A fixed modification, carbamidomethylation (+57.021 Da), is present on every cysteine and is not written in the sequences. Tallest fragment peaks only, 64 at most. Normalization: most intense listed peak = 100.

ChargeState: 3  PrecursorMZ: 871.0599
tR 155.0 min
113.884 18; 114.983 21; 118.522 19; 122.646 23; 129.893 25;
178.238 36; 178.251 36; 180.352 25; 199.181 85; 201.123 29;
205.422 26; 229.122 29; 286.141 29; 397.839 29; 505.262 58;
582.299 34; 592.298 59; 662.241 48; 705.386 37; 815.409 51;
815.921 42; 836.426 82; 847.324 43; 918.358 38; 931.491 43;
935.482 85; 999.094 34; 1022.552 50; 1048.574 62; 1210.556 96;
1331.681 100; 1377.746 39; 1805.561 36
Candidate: AECSDVANAVLDGVDCVMLSGETAK (good, 90%)
Modified residues: only the fixed ones
Theoretical neutral mass: 2610.1612 Da
Source protein: Pyruvate kinase (pyk-2, Q23539)
Protein positions: 327-351
Measured neutral mass: 2610.158 Da
Explained peaks:
113.884 18 (unassigned); 114.983 21 (unassigned); 118.522 19 (unassigned); 122.646 23 (unassigned); 129.893 25 (unassigned);
178.238 36 (unassigned); 178.251 36 (unassigned); 180.352 25 (unassigned); 199.181 85 (unassigned); 201.123 29 (y2-NH3+);
205.422 26 (unassigned); 229.122 29 (unassigned); 286.141 29 (internal-DVA); 397.839 29 (unassigned); 505.262 58 (y5+);
582.299 34 (unassigned); 592.298 59 (y6+); 662.241 48 (b6+); 705.386 37 (y7+); 815.409 51 (unassigned);
815.921 42 (unassigned); 836.426 82 (y8+); 847.324 43 (b8+); 918.358 38 (b9+); 931.491 43 (unassigned);
935.482 85 (y9+); 999.094 34 (unassigned); 1022.552 50 (unassigned); 1048.574 62 (unassigned); 1210.556 96 (y11+);
1331.681 100 (unassigned); 1377.746 39 (unassigned); 1805.561 36 (unassigned)

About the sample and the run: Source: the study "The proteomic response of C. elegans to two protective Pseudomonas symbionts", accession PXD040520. Sample origin: Caenorhabditis elegans. Sample details: material: whole body; genotype: wild type; treatment: Pseudomonas lurida MYb11; time: 12 h post L4 (young adult); medium: peptone-free medium plates. Protease used: trypsin. The instrument in this experiment was Orbitrap Fusion Lumos; ions were fragmented by HCD.